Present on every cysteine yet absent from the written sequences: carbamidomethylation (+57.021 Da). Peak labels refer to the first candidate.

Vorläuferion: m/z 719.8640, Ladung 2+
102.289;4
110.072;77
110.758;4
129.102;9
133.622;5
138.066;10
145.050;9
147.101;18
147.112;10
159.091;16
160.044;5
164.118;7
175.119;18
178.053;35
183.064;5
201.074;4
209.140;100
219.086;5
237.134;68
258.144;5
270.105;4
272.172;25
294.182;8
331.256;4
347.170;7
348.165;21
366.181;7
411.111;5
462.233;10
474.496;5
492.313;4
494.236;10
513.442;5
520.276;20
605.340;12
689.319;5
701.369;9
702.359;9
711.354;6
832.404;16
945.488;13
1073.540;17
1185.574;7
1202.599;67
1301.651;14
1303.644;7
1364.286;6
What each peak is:
- 175.119: y(1) +R
- 701.369: y(6)
- 832.404: y(7) +M
- 945.488: y(8) +L
- 1073.540: y(9) +Q
- 1202.599: y(10) +E
- 1301.651: y(11) +V
- 237.134: b(2) +HV
- 366.181: b(3) +E
- 494.236: b(4) +Q
- 1185.574: y(10)-17
- 348.165: b(3)-18
- 209.140: a(2)
- 711.354: precursor-17^2
- 110.072: immonium H
Proposed peptides:
1. HVEQLMQQQAAR | confident, 99%
Formula: C59H99N21O19S
Share of listed intensity explained: 61%
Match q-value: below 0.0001
From protein: Kinesin motor domain-containing protein (CHLRE_12g546100v5, A0A2K3D6I6)
Position in protein: 711-722
Precursor neutral mass: 1437.713 Da
Order taken from the database: Q7-A11

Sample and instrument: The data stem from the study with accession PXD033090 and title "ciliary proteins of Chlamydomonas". Organism(s): Chlamydomonas reinhardtii. The sample: strain: 21gr (CC-1690, mt+); genotype: wild type; material: cilia. The protease here was trypsin. Instrument: Q Exactive HF (fragmentation by HCD).